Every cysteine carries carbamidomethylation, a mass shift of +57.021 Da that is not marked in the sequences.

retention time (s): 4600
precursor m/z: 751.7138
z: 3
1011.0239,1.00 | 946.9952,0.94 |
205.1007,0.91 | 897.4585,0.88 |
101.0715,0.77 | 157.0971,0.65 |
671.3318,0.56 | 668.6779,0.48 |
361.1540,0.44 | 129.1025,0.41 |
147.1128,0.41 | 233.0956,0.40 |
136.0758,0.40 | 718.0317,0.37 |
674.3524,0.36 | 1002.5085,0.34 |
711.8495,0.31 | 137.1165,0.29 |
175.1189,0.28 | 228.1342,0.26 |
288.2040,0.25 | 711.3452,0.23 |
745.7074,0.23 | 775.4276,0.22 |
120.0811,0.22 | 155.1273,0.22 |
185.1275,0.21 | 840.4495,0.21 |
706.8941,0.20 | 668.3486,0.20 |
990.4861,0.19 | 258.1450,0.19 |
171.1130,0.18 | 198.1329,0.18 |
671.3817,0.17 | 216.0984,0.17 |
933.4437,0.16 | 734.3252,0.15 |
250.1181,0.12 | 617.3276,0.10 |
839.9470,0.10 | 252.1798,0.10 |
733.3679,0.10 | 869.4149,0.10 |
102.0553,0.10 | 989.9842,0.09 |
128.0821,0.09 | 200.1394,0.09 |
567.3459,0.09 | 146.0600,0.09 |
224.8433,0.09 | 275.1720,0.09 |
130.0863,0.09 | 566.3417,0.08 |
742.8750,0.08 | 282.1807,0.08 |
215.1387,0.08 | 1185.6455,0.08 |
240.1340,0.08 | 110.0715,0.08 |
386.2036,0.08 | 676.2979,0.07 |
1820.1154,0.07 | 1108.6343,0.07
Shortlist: {"TMQVDEHARPQTTLEQLQK": 0.99}
PTMs: none
Elemental formula: C94H157N29O33S
Monoisotopic mass: 2252.1219 Da
Precursor mass error: -1.0 ppm
Observed mass: 2252.120 Da
Residues whose order the peaks leave open: P10-E15
Peak assignments: y17²⁺ 1011.0239; y16²⁺ 946.9952; a2 205.1007; y15²⁺ 897.4585; Imm-Q 101.0715; b3 361.1540; y1-H2O 129.1025; y1 147.1128; b2 233.0956; y18³⁺ 718.0317; y17³⁺ 674.3524; y17-NH3²⁺ 1002.5085; internal QV 228.1342; precursor-H2O³⁺ 745.7074; y13²⁺ 775.4276; y12²⁺ 706.8941; b17²⁺ isotope 990.4861; y2-NH3 258.1450; y11²⁺ 671.3817; b16²⁺ 933.4437; y14²⁺ 839.9470; b15²⁺ 869.4149; Imm-E 102.0553; b17²⁺ 989.9842; internal QV-CO 200.1394; y2 275.1720; y1-NH3 130.0863; internal TL 215.1387; y10 1185.6455; Imm-H 110.0715

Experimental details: Sample organism: Homo sapiens. Experimental condition: material: cells; strain: 143B.TK- and its rho0 derivative (mixed); method: SILAC labelling, Q Exactive; silac mix: rho0 cells versus parental 143B.TK- cells. Dissociation method: HCD.